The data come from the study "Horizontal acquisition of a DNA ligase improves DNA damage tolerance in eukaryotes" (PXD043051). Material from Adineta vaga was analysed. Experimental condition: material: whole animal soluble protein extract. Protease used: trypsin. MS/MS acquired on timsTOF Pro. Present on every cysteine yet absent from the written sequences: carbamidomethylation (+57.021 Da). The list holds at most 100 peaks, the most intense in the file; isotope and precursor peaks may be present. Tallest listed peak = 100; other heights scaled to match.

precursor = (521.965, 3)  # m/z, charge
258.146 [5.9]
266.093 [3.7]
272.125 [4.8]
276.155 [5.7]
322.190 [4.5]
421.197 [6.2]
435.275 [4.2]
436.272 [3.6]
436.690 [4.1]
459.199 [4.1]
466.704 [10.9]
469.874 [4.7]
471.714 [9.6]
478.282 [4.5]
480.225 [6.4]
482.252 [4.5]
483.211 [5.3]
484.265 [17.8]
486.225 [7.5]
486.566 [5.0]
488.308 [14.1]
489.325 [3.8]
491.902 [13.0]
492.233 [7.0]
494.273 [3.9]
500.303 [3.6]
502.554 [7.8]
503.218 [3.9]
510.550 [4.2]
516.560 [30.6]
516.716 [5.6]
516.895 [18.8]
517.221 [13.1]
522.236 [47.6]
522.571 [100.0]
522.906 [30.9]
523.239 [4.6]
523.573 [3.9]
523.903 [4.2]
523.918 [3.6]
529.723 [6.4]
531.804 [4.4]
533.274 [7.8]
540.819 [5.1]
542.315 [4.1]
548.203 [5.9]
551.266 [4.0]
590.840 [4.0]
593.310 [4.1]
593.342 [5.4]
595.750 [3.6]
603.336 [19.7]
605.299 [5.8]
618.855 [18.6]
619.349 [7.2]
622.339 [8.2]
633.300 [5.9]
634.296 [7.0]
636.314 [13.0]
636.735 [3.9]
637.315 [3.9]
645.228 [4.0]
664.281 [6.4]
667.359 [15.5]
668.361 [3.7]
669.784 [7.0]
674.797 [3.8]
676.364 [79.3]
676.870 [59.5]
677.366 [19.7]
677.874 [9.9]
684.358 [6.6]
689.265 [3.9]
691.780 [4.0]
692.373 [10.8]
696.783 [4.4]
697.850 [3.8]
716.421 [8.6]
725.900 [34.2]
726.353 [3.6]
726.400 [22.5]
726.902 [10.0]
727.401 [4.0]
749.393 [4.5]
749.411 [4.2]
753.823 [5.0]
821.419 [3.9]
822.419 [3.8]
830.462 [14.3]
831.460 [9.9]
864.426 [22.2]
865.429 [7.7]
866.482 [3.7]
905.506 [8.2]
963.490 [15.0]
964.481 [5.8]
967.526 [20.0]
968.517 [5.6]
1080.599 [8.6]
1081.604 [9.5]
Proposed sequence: LVDGVLHNIDVIEK
Certainty: 0.99
Lower-ranked matches: n/a
Formula: C70H118N18O22; Monoisotopic mass: 1562.8668 Da; Matched intensity: 40%; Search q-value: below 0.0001; Neutral mass: 1562.873 Da; Stretches of unproven order: G4-V5, V11-I12, E13-K14
Peak labels:
y2-H2O: 258.146
int(VDG): 272.125
y2: 276.155
int(LHNI): 478.282
int(HNID): 480.225
y8^2: 484.265
y4: 488.308
y9-H2O^2: 531.804
y5: 603.336
y11^2: 618.855
y12-H2O^2: 667.359
y12^2: 676.364
y12^2 13C: 676.870
y12^2 13C2: 677.366
y12^2 13C3: 677.874
y6: 716.421
y13^2: 725.900
y13^2 13C: 726.400
y13^2 13C2: 726.902
y13^2 13C3: 727.401
y7: 830.462
y7 13C: 831.460
y8: 967.526
y9: 1080.599
y9 13C: 1081.604